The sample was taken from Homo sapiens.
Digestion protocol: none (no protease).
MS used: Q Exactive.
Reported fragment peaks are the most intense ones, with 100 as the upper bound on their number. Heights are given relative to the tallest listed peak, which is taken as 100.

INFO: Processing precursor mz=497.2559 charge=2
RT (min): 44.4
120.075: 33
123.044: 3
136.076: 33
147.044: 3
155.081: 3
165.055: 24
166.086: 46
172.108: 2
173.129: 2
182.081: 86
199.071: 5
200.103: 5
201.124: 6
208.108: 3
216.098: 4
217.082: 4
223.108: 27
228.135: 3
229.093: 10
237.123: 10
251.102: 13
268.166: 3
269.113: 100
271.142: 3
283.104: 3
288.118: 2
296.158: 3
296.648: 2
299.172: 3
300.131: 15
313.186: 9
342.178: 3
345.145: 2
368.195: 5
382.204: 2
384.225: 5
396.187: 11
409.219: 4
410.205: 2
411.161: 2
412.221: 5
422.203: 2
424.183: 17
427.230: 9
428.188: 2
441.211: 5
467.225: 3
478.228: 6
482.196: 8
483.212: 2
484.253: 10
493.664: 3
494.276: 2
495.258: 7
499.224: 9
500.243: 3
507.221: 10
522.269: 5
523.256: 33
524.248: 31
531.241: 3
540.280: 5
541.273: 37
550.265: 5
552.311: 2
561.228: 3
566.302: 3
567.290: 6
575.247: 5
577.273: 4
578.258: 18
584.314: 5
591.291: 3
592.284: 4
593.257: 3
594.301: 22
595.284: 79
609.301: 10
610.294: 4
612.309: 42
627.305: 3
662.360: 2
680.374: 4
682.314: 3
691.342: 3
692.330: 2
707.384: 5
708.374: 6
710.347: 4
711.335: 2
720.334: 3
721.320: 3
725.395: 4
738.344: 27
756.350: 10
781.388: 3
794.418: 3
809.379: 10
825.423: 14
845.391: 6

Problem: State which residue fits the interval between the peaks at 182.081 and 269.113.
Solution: Difference 87.032, in line with serine (S) (residue mass 87.032).

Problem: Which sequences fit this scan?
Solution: QAINNAISY - 99%

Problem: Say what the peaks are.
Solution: Y immonium 136.076, a2 172.108, internal-IS-CO 173.129, y1 182.081, b2 200.103, internal-IS 201.124, internal-IN 228.135, internal-NN 229.093, y2-H2O 251.102, y2 269.113, b3-NH3 296.158, internal-AIN 299.172, internal-NNA 300.131, b3 313.186, internal-INN 342.178, b4-H2O 409.219, b4-NH3 410.205, b4 427.230, b5-NH3 524.248, b5 541.273, a6 584.314, b6-H2O 594.301, b6-NH3 595.284, b6 612.309, b7-H2O 707.384, b7-NH3 708.374, b7 725.395

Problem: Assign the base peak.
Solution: The identity of the m/z 269.113 peak is y2: the last 2 residues (SY), charge 1+.